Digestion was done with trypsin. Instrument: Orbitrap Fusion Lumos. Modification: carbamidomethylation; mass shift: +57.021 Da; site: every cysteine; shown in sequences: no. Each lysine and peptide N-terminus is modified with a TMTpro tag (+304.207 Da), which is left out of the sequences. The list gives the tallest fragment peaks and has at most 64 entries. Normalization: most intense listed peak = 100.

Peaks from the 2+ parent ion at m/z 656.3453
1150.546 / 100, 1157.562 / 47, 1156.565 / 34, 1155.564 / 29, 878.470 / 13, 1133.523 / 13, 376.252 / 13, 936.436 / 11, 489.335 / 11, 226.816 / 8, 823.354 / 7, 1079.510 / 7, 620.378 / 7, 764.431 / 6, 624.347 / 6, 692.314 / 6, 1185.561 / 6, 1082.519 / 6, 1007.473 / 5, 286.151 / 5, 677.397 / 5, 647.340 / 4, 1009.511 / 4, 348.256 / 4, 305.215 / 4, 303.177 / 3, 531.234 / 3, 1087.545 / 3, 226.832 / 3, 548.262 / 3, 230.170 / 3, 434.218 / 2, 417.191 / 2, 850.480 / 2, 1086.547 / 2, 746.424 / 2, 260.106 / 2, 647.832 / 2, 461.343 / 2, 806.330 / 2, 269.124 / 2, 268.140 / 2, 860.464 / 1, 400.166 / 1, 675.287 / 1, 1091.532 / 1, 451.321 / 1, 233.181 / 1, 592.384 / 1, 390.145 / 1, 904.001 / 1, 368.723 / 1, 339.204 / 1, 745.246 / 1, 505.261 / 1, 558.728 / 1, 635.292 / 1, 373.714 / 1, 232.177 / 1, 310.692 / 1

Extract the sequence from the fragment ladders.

Neutral mass 1310.676 Da (precursor m/z 656.3453, 2+).

y ladder from the C-terminus, baseline water + proton = 19.018:
y2 303.177: +284.159 = a mass that would fit Q + R
y3 434.218: +131.041 = M
y4 548.262: +114.044 = N
y5 635.292: +87.030 = S
y6 692.314: +57.022 = G
y7 823.354: +131.040 = M
y8 936.436: +113.082 = L/I
From the last y ion to the whole peptide (MH+): 375.25 = A with the terminal +304.21

We read the b series from the N-terminus, starting from a proton (1.007):
b1 376.252: +375.245 = A with the terminal +304.21
b2 489.335: +113.083 = L/I
b3 620.378: +131.043 = M
b4 677.397: +57.019 = G
b5 764.431: +87.034 = S
b6 878.470: +114.039 = N
b7 1009.511: +131.041 = M
Difference between MH+ less water and the last b ion: 284.16 = a mass that would fit Q + R

Partial sequence: ALMGSNM[gap 284.159]. L is written for L/I.

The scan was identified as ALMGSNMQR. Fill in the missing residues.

QR accounts for the 284.159 gap (calc. 284.160).
Total: 1310.676 Da calculated, 1310.676 Da from the precursor.

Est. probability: 99%
Annotation: y2-NH3 at 286.151, y2 at 303.177, intact tag at 305.215, a1 at 348.256, b1 at 376.252, internal-MGSN at 390.145, y3-NH3 at 417.191, y3 at 434.218, a2 at 461.343, b2 at 489.335, y4-NH3 at 531.234, y4 at 548.262, a3 at 592.384, b3 at 620.378, y5 at 635.292, p-H2O 2+ at 647.340, p-NH3 2+ at 647.832, y6-NH3 at 675.287, b4 at 677.397, y6 at 692.314, b5-H2O at 746.424, b5 at 764.431, y7-NH3 at 806.330, y7 at 823.354, a6 at 850.480, b6-H2O at 860.464, b6 at 878.470, y8 at 936.436, b7 at 1009.511